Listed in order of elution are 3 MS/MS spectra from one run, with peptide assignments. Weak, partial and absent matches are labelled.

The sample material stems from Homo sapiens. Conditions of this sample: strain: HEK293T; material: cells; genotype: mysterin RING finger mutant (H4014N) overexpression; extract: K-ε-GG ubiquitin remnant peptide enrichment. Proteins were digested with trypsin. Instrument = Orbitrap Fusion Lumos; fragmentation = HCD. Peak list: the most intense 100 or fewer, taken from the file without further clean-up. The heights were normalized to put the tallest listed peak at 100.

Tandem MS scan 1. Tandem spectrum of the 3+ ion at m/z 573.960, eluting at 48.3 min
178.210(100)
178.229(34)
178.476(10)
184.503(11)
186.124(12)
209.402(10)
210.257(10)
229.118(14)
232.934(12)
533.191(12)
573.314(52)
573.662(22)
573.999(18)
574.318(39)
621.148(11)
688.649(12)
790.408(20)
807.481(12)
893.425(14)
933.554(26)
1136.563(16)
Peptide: LDNQLAFQQK(gg)DASK
Match confidence: low, 55%
Alternative assignments: n/a
Identified fragments:
ion	m/z
y_6	790.408
y_9 +AFQ	1136.563
b_2 +LD	229.118

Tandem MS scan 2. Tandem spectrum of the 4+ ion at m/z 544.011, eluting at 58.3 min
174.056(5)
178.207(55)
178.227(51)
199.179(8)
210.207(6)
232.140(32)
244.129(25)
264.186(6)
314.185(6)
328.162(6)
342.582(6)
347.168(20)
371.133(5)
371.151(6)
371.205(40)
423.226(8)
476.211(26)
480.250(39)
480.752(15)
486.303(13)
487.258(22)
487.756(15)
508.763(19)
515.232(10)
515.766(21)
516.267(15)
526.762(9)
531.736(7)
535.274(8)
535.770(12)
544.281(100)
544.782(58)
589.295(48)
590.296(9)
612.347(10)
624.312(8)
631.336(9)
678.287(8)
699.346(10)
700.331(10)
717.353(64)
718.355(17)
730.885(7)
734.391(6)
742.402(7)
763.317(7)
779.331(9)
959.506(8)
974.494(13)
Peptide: REDGGYTFTATPEDFPK(gg)K
Match confidence: low, 50%
Alternative assignments: REDGGYTFTATPEDFPKK(gg) (low, 40%)
Identified fragments (best match):
ion	m/z
y_3 +PK(gg)K	486.303
y_7	974.494
y_10^2+ +TAT	624.312
b_6	678.287
b_7 +T	779.331

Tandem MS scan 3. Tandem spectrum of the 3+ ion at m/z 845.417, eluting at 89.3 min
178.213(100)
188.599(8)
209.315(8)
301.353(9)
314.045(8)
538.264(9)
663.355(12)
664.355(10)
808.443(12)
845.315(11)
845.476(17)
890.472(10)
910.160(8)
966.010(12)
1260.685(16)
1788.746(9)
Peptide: C(cam)SEEVSPMQLIK(gg)QNIFGPSQK
Match confidence: low, 60%
Alternative assignments: n/a
Identified fragments:
ion	m/z
y_6	663.355
y_8 +NI	890.472
y_10 +K(gg)Q	1260.685
y_6 iso1	664.355